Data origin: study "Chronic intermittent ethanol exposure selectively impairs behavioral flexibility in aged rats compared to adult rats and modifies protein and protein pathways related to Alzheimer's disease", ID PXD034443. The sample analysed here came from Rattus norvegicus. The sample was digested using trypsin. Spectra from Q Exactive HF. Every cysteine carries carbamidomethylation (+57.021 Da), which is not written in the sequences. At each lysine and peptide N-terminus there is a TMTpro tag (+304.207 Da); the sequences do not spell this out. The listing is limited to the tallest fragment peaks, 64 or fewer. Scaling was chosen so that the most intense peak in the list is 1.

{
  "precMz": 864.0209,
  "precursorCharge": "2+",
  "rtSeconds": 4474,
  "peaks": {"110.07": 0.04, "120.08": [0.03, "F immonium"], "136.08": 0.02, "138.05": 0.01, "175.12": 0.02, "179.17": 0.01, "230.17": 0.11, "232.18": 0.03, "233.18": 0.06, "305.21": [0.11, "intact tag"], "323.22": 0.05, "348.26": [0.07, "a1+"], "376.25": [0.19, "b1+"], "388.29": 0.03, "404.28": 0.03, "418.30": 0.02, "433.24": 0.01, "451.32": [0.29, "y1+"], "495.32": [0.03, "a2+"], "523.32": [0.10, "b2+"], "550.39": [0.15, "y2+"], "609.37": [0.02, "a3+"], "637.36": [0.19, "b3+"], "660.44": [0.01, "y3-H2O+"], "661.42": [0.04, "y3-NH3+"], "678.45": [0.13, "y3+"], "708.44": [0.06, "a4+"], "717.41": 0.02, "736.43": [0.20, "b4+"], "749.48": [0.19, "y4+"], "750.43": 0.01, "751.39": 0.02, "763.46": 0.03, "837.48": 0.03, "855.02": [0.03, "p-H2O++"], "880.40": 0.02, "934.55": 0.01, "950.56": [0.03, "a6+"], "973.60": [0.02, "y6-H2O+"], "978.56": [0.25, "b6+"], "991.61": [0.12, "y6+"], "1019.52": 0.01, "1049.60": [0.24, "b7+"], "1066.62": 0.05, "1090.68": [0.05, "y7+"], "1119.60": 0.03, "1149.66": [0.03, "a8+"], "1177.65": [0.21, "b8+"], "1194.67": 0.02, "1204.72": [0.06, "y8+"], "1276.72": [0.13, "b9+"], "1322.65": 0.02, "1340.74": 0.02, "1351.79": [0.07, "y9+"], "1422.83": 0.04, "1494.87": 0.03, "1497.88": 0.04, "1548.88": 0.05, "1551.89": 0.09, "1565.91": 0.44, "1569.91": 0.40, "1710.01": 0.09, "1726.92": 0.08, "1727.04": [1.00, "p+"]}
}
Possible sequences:
* AFNVELAQVK (confidence 99%)
Molecular formula: C67[13C]14H133N15[15N]4O21
Precursor error: -0.1 ppm
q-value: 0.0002
Protein: NADH dehydrogenase (ubiquinone) complex I, assembly factor 6 (Ndufaf6, D3ZN43)
Position in protein: 92-101
Species: Rattus norvegicus